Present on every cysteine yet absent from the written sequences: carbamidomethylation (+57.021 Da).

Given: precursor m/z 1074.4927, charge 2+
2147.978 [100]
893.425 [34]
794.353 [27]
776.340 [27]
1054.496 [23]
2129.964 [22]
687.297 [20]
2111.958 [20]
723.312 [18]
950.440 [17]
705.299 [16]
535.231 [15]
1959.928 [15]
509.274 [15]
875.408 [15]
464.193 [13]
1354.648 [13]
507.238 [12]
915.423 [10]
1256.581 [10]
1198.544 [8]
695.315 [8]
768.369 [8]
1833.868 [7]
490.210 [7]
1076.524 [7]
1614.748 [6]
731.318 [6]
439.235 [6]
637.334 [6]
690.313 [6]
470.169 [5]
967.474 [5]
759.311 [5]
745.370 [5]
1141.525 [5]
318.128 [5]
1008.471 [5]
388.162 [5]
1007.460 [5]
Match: GMQFASTAVGGSSQAMQAGFSK
Confidence: 99%
Lower-ranked matches: none found
Formula: C90H142N26O31S2
Matched intensity: 74%
Residues the ladder does not order: G1-M2, Q3-F4, S6-T7, Q14-A15, A18-K22
Marked peaks: prec (2147.978), b9 (893.425), b8 (794.353), b8-H2O (776.340), y10 (1054.496), b7 (723.312), b10 (950.440), b7-H2O (705.299), b5 (535.231), y20 (1959.928), y5 (509.274), b9-H2O (875.408), b4 (464.193), y14 (1354.648), a5 (507.238), y12 (1198.544), a7 (695.315), y7 (768.369), y6 (637.334), y9 (967.474), y11 (1141.525), b11 isotope (1008.471), internal MQAG (388.162), b11 (1007.460)

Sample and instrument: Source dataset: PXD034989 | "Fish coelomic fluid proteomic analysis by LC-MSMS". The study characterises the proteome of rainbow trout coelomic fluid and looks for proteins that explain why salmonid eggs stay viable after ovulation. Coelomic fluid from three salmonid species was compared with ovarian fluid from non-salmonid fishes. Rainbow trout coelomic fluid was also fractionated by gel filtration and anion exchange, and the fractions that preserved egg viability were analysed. Protease: trypsin. Instrument: timsTOF Pro.